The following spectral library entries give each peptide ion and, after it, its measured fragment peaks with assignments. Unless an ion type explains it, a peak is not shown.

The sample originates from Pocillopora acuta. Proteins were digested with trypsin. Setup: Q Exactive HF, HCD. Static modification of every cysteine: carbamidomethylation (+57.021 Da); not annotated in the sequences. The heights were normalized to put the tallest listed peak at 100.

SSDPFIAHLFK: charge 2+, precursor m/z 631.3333
(88.0395, 12) <D immonium>
(110.0716, 32) <H immonium>
(120.0810, 100) <F immonium>
(129.1024, 68) <y1-H2O>
(130.0864, 21) <y1-NH3>
(147.0767, 23) <a2>
(147.1127, 51) <y1>
(157.0608, 44) <b2-H2O>
(175.0716, 22) <b2>
(272.0873, 39) <b3-H2O>
(290.0977, 14) <b3>
(294.1815, 27) <y2>
(322.1870, 25) <int. IAH>
(358.2112, 10) <int. PFI>
(360.1555, 25) <int. DPF>
(387.1501, 7) <b4>
(407.2664, 16) <y3>
(435.2711, 8) <int. IAHL>
(469.2548, 12) <int. FIAH>
(486.7868, 75) <y8^2>
(534.2161, 7) <b5>
(544.3234, 24) <y4>
(566.3121, 19) <int. PFIAH>
(615.3625, 54) <y5>
(647.3072, 7) <b6>
(728.4451, 53) <y6>
(875.5133, 44) <y7>
(972.5659, 58) <y8>
(1087.5829, 10) <y9>
Conf.: very strong

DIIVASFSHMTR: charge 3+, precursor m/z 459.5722
(104.0532, 4) <M immonium>
(110.0714, 15) <H immonium>
(120.0809, 100) <F immonium>
(158.0927, 4) <y1-NH3>
(175.1189, 22) <y1>
(201.1232, 68) <a2>
(229.1181, 19) <b2>
(272.6364, 4) <y4^2>
(276.1673, 4) <y2>
(316.1533, 3) <y5^2>
(342.2026, 4) <b3>
(389.6856, 4) <y6^2>
(407.2076, 5) <y3>
(433.2013, 8) <y7^2>
(468.7166, 13) <y8^2>
(518.2502, 5) <y9^2>
(544.2598, 6) <y4>
(622.3312, 15) <y11-H2O^2>
(631.2965, 16) <y5>
(778.3675, 7) <y6>
(865.4006, 14) <y7>
(936.4333, 26) <y8>
(1035.4983, 3) <y9>
Conf.: very strong

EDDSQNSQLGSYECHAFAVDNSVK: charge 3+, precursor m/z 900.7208
(227.0655, 16) <b2-H2O>
(246.1811, 27) <y2>
(342.0893, 24) <b3-H2O>
(429.1244, 20) <b4-H2O>
(447.2594, 26) <y4>
(557.1879, 15) <b5-H2O>
(562.2847, 25) <y5>
(732.3939, 25) <y7>
(770.3543, 19) <y13^2>
(813.8726, 19) <y14^2>
(833.3627, 16) <y15-H2O^2>
(842.3754, 100) <y15^2>
(879.4592, 45) <y8>
(898.9187, 48) <y16^2>
(950.4955, 32) <y9>
(954.4375, 37) <y17-NH3^2>
(1006.4638, 33) <y18^2>
(1054.9791, 21) <y19-NH3^2>
(1063.4858, 25) <y19^2>
(1087.5490, 21) <y10>
(1088.5435, 24) <y10+i>
(1247.5698, 28) <y11>
(1376.6085, 17) <y12>
(1539.6934, 21) <y13>
Conf.: very strong

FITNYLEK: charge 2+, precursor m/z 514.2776
(74.0608, 3) <T immonium>
(84.0450, 3) <E-H2O immonium>
(84.0813, 8) <K-NH3 immonium>
(86.0970, 100) <L/I immonium>
(87.0560, 2) <N immonium>
(102.0553, 3) <E immonium>
(120.0810, 95) <F immonium>
(129.1023, 14) <y1-H2O>
(130.0863, 4) <y1-NH3>
(136.0757, 8) <Y immonium>
(147.1129, 11) <y1>
(187.1443, 2) <int. IT-CO>
(197.1285, 2) <int. IT-H2O>
(215.1380, 2) <int. IT>
(216.0978, 13) <int. TN>
(233.1647, 81) <a2>
(243.1348, 2) <int. LE>
(249.1600, 2) <int. YL-CO>
(250.1184, 2) <int. NY-CO>
(258.1442, 7) <y2-H2O>
(261.1598, 9) <b2>
(276.1550, 9) <y2>
(277.1548, 3) <int. YL>
(278.1136, 1) <int. NY>
(379.1606, 22) <int. TNY>
(389.2383, 10) <y3>
(391.1970, 2) <int. NYL>
(406.1964, 2) <int. YLE>
(492.2465, 6) <int. ITNY>
(552.3037, 8) <y4>
(666.3435, 7) <y5>
(749.3774, 2) <y6-H2O>
(750.3624, 3) <y6-NH3>
(767.3922, 57) <y6>
(880.4752, 7) <y7>
Conf.: strong
Next best: FITNYIEK, very weak

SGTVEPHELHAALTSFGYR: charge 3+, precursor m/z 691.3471
(175.1189, 18) <y1>
(228.0975, 34) <b3-H2O>
(246.1076, 39) <b3>
(327.1664, 23) <b4-H2O>
(364.1616, 18) <int. EPH>
(456.2078, 15) <b5-H2O>
(477.2437, 13) <int. PHEL>
(542.2656, 9) <y4>
(544.2642, 11) <b10^2>
(579.7814, 9) <b11^2>
(580.2824, 10) <b11^2+i>
(614.3024, 11) <int. PHELH>
(629.3051, 29) <y5>
(682.8517, 14) <y12^2>
(685.3369, 19) <p-H2O^3>
(730.3503, 48) <y6>
(751.3814, 39) <y13^2>
(790.8992, 10) <y14-H2O^2>
(799.9089, 100) <y14^2>
(843.4346, 45) <y7>
(855.4249, 40) <y15-H2O^2>
(864.4305, 17) <y15^2>
(913.9562, 14) <y16^2>
(914.4709, 70) <y8>
(950.4551, 9) <b9>
(964.4794, 10) <y17^2>
(985.5091, 60) <y9>
(1105.5282, 19) <y10-NH3>
(1122.5710, 53) <y10>
(1235.6572, 26) <y11>
(1364.7018, 23) <y12>
Conf.: very strong